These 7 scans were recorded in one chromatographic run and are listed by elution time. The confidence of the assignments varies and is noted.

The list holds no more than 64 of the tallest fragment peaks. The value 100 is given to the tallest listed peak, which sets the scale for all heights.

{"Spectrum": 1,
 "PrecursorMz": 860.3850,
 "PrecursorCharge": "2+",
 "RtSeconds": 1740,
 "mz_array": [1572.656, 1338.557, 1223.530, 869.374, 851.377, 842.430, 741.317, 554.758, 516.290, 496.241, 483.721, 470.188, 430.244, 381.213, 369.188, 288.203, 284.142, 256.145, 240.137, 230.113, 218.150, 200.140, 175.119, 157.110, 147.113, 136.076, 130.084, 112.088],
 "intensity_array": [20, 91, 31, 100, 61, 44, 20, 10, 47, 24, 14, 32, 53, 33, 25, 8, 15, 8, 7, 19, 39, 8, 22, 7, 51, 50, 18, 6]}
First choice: RPDNEEQPAADDYAK isolated at M+1 99%
Matched intensity: 74%
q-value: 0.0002
Neutral mass: 1718.755 Da (M+1 peak)
Fragment ions: 112.09 (imm(R-NH3)), 130.08 (y1-NH3+), 136.08 (imm(Y)), 147.11 (y1+), 200.14 (y2-H2O+), 218.15 (y2+), 240.14 (internal PAA), 369.19 (b3+), 381.21 (y3+), 470.19 (internal PAADD), 483.72 (b8++), 496.24 (y4+), 554.76 (b10++), 741.32 (b6+), 851.38 (precursor-NH3++), 869.37 (b7+), 1223.53 (b11+), 1338.56 (b12+), 1572.66 (b14+)

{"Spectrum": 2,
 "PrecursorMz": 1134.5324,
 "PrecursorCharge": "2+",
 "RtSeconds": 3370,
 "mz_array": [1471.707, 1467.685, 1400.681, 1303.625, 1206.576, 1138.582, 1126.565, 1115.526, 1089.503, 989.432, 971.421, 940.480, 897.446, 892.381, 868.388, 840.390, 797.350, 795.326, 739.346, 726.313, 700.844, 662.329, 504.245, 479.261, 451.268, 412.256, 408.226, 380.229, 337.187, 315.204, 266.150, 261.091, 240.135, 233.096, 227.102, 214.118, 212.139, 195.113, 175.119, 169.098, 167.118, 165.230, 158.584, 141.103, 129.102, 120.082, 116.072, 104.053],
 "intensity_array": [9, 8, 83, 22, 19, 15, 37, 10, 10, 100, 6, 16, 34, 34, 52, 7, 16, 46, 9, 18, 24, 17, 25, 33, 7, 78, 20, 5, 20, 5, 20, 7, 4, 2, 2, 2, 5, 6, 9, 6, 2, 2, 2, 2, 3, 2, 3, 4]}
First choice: MEEPPAAAAPPPPN[Deamidated]GAGGAGDPPAK 85%
Precursor error: -1.1 ppm
Matched intensity: 60%
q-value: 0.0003
Neutral mass: 2267.050 Da
Fragment ions: 104.05 (imm(M)), 129.10 (y1-H2O+), 141.10 (internal PA-CO), 167.12 (internal PP-CO), 169.10 (internal PA), 195.11 (internal PP), 214.12 (internal AAA), 227.10 (internal EP), 233.10 (a2+), 240.14 (internal PAA), 261.09 (b2+), 266.15 (internal PPA), 315.20 (y3+), 337.19 (internal PPAA), 408.23 (internal PPAAA), 412.26 (y4+), 479.26 (internal PPAAAA), 504.25 (internal PPPPN[Deamidated]), 700.84 (y16++), 726.31 (b7+), 797.35 (b8+), 840.39 (a9+), 868.39 (b9+), 897.45 (y11+), 1206.58 (y14+), 1303.63 (y15+), 1400.68 (y16+), 1471.71 (y17+)

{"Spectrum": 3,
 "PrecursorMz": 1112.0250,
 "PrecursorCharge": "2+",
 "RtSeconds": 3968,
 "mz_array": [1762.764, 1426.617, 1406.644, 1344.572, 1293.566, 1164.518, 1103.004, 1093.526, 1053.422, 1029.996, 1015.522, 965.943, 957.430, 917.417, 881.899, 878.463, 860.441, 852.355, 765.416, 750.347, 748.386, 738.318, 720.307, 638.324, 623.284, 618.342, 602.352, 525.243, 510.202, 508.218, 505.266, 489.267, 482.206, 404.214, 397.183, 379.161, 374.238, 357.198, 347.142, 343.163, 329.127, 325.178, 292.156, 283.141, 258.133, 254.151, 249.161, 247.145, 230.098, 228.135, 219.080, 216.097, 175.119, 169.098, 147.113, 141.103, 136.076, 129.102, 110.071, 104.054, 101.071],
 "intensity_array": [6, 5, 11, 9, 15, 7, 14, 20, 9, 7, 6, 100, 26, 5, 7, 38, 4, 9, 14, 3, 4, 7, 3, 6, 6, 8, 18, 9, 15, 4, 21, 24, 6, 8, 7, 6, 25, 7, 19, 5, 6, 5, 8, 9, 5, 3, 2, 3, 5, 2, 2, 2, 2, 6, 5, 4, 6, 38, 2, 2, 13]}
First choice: YKPANNQIEC[Methylthio]HPYLTQEK isolated at M+1 99%
Matched intensity: 59%
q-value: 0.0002
Neutral mass: 2222.035 Da (M+1 peak)
Fragment ions: 101.07 (imm(Q)), 110.07 (imm(H)), 129.10 (y1-H2O+), 136.08 (imm(Y)), 141.10 (internal PA-CO), 147.11 (y1+), 169.10 (internal PA), 283.14 (internal PAN), 397.18 (internal PANN), 404.21 (y3+), 505.27 (y4+), 525.24 (internal PANNQ), 618.34 (y5+), 638.32 (internal PANNQI), 878.46 (y7+), 881.90 (y14++), 917.42 (y15++), 957.43 (y16-NH3++), 965.94 (y16++), 1015.52 (y8+), 1030.00 (y17++), 1103.00 (precursor-NH3++), 1164.52 (y9+), 1293.57 (y10+), 1344.57 (b11+), 1406.64 (y11+)

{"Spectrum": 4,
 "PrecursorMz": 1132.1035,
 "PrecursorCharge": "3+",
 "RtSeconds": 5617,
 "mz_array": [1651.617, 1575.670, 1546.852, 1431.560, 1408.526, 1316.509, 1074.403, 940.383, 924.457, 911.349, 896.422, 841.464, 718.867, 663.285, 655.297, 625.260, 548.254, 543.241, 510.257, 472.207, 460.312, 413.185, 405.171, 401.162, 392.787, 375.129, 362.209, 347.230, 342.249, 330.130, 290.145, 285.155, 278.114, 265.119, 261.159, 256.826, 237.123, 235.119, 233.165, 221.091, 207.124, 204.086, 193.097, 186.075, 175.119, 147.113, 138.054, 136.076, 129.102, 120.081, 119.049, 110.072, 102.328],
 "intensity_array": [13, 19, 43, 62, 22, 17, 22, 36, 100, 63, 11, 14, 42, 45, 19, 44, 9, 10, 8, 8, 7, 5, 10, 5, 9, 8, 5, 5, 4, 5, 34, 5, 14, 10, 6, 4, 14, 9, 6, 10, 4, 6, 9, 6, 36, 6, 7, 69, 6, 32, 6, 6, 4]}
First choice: RGGGGYDGGYGGFDDYGGYNNYGYGNDGYDDR isolated at M+1 70%; else RGGGGYDGGYGGFDDYGGYN[Deamidated]NYGYGNDGYDDR 20%
The 1 Da shift has two readings: isotope or deamidation.
Neutral mass: 3393.289 Da (M+1 peak)
Fragment ions (first sequence): 120.08 (imm(F)), 136.08 (imm(Y)), 175.12 (y1+), 193.10 (internal GY-CO), 221.09 (internal GY), 278.11 (internal YN), 290.15 (y2+), 405.17 (y3+), 548.25 (b6+), 625.26 (y5+), 663.29 (b7+), 911.35 (y8+), 940.38 (b10+), 1074.40 (y9+), 1316.51 (b14+), 1408.53 (y12+), 1431.56 (b15+), 1651.62 (b17+)

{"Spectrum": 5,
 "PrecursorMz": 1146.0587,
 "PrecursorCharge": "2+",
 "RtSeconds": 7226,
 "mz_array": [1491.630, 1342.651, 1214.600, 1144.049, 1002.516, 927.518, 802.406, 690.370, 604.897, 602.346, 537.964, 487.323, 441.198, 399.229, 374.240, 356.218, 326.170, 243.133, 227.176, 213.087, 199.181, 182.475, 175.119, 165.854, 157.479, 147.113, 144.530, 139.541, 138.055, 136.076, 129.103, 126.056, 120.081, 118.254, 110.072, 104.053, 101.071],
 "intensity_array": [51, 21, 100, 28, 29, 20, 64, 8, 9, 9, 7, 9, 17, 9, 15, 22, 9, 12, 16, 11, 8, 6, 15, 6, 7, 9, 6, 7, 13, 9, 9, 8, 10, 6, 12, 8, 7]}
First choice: ILEVGSTVC[Methylthio]GAPDSLPVTENSR isolated at M+1 90%
Matched intensity: 48%
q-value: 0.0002
Neutral mass: 2290.103 Da (M+1 peak)
Fragment ions: 175.12 (y1+), 199.18 (a2+), 213.09 (internal PD), 227.18 (b2+), 243.13 (internal LE), 356.22 (b3+), 802.41 (y7+), 1002.52 (y9+), 1214.60 (y11+), 1342.65 (y13+)

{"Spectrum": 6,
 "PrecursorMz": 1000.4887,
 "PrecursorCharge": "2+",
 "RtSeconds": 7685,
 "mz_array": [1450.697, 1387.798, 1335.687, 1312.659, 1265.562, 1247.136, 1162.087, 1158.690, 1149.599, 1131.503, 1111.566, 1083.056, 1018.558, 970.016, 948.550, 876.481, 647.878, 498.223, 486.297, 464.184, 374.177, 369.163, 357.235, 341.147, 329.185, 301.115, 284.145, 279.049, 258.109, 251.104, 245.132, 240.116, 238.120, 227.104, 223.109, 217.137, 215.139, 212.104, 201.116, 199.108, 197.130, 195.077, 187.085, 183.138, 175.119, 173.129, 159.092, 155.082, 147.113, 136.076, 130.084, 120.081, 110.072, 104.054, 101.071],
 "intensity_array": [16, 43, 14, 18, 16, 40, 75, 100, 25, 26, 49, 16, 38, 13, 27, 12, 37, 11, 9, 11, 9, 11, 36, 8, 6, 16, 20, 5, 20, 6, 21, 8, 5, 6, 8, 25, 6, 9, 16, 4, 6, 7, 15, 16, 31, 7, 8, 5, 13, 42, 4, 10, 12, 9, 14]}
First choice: ISYGQDWMAAYQVEPLK isolated at M+1 90%
Matched intensity: 20%
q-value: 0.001
Neutral mass: 1998.963 Da (M+1 peak)
Fragment ions: 101.07 (imm(Q)), 104.05 (imm(M)), 136.08 (imm(Y)), 147.11 (y1+), 159.09 (imm(W)), 173.13 (a2+), 486.30 (y4+), 876.48 (y7+), 1018.56 (y9+), 1149.60 (y10+), 1335.69 (y11+), 1450.70 (y12+)

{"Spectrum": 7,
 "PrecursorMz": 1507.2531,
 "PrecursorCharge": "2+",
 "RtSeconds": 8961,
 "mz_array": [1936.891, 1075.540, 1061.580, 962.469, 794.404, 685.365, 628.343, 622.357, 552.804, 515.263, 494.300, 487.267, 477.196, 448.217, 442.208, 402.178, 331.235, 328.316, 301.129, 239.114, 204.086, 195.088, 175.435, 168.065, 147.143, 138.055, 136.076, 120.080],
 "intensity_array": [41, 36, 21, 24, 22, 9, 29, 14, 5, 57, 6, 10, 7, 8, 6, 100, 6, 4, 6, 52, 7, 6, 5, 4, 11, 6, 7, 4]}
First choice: THYIIGYNLPSYEYLYNLGDQYALK isolated at M+2 90%
Matched intensity: 76%
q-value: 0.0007
Neutral mass: 3012.492 Da (M+2 peak)
Fragment ions: 136.08 (imm(Y)), 239.11 (b2+), 301.13 (internal HY), 331.24 (y3+), 402.18 (b3+), 448.22 (internal IGYN), 477.20 (internal PSYE), 487.27 (a4+), 494.30 (y4+), 515.26 (b4+), 622.36 (y5+), 628.34 (b5+), 685.37 (b6+), 794.40 (y7+), 962.47 (b8+), 1075.54 (b9+)

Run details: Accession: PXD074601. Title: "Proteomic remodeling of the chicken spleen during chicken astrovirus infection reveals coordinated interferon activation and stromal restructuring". Species: Gallus gallus. The study asks how chicken astrovirus infection, linked to white chick syndrome, changes the spleen proteome. Twenty-one-day-old specific-pathogen-free White Leghorn chickens were orally infected with the virus or given PBS, and spleens taken 4 days later were compared by label-free quantitative proteomics and integrated with earlier RNA-seq data. The sample: strain: specific-pathogen-free White Leghorn; material: spleen; time: 4 days post-infection. Digestion protease: trypsin. For these measurements the instrument was Q Exactive.